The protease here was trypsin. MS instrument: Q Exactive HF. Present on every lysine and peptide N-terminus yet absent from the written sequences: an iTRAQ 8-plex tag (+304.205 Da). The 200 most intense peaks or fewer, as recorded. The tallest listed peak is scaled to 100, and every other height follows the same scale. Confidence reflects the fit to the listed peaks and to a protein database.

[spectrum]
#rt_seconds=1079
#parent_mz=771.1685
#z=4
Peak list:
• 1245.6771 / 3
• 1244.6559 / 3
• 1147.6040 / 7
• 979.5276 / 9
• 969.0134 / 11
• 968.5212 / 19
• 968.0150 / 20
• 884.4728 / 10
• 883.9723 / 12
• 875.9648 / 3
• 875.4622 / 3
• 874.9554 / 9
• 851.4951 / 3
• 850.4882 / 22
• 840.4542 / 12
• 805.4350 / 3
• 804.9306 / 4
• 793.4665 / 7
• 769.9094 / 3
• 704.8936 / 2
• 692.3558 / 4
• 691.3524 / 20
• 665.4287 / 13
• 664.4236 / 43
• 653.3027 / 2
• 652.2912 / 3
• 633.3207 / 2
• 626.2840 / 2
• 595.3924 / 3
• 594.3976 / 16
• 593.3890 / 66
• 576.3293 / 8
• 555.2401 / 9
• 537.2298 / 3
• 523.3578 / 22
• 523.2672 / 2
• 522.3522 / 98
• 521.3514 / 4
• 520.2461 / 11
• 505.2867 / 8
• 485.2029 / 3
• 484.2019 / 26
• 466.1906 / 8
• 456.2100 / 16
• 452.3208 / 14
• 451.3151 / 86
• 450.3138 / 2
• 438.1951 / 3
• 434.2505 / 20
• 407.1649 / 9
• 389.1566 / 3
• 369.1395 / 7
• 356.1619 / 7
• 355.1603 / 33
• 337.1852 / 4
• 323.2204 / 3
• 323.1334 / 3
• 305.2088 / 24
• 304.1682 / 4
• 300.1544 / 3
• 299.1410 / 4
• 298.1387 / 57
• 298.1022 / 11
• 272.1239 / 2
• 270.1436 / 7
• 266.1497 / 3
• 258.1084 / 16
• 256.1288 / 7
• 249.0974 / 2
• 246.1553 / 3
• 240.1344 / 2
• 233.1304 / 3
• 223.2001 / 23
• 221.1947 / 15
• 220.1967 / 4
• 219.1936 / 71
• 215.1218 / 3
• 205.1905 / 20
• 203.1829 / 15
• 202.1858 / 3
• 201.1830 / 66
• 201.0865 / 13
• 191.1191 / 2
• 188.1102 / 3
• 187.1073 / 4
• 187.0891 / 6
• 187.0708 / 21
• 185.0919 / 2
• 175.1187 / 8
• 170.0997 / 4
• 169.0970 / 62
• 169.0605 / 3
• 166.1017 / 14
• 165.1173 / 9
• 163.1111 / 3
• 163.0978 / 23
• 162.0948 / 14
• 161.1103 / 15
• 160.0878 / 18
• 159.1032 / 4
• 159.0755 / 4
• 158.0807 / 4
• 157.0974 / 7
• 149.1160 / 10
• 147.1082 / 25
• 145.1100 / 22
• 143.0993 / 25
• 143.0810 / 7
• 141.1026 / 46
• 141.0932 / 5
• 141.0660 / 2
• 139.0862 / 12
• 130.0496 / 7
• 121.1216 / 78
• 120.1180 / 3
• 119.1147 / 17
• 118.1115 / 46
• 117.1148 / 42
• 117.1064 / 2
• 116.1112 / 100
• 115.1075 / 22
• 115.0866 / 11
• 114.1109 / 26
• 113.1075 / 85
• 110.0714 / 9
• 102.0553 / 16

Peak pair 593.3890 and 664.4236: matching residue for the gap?
For a gap of 71.0346, the match is alanine (A), with residue mass 71.0371.

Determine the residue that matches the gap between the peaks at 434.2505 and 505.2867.
They sit 71.0362 apart, and that matches alanine (A) (residue mass 71.0371).

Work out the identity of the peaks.
102.0553,Imm-E
113.1075,tag reporter
114.1109,tag reporter
115.1075,tag reporter
116.1112,tag reporter
117.1064,tag reporter
117.1148,tag reporter
118.1115,tag reporter
119.1147,tag reporter
120.1180,tag reporter
121.1216,tag reporter
240.1344,internal APA
256.1288,internal ASP
258.1084,internal AAD
266.1497,internal PAP
272.1239,internal EAA
298.1387,internal PAE
299.1410,internal PAE isotope
300.1544,internal VEA
305.2088,intact tag
337.1852,internal PAPA
355.1603,internal PAEG
356.1619,internal PAEG isotope
434.2505,b(1)
451.3151,y(1)
452.3208,y(1) isotope
484.2019,internal PAEGE
485.2029,internal PAEGE isotope
505.2867,b(2)
522.3522,y(2)
523.3578,y(2) isotope
555.2401,internal PAEGEA
576.3293,b(3)
593.3890,y(3)
594.3976,y(3) isotope
664.4236,y(4)
665.4287,y(4) isotope
691.3524,b(4)
692.3558,b(4) isotope
704.8936,b(8)²⁺
793.4665,y(5)
804.9306,b(10)²⁺
805.4350,b(10)²⁺ isotope
840.4542,b(11)²⁺
850.4882,y(6)
851.4951,y(6) isotope
874.9554,b(12)-H2O²⁺
875.4622,b(12)-H2O²⁺ isotope
875.9648,b(12)-H2O²⁺ 2nd isotope
883.9723,b(12)²⁺
884.4728,b(12)²⁺ isotope
968.0150,b(14)²⁺
968.5212,b(14)²⁺ isotope
979.5276,y(7)
1147.6040,y(9)
1244.6559,y(20)-H2O²⁺

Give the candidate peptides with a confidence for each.
* EAADGEKVEAASPAPAEGEAAAK (confident, 99%)

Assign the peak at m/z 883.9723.
m/z 883.9723 is b(12)²⁺: the first 12 residues (EAADGEKVEAAS), charge 2+.

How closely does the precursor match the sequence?
The m/z should be 771.1671 in theory, so the error is +1.8 ppm.

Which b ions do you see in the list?
b1, b2, b3, b4, b8, b10, b11, b12 and b14.